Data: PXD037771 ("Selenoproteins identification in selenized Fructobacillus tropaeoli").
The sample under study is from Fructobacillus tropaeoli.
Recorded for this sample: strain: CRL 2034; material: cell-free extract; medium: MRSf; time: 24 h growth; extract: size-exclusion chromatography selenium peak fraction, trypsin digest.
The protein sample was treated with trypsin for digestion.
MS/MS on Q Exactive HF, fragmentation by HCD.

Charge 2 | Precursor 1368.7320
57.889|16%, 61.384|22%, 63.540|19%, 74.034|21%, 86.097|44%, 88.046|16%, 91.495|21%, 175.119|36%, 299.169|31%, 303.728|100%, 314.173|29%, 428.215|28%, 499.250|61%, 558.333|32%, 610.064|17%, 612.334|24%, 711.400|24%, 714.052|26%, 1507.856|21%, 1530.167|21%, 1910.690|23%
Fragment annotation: y1 (175.12), y5 (558.33), b3 (299.17), b4 (428.22), b5 (499.25), b6 (612.33), b7 (711.40), internal ALE (314.17), immonium L/I (86.10)
Candidate peptides:
#1 NALEAIVTAINVSDLGLNPASDGNIVR - very likely, 90%
Modifications: none | Calculated monoisotopic mass: 2735.4454 Da | Share of listed intensity explained: 49% | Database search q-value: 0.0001 | Residues the ladder does not order: N1-L3, T8-D22, G23-V26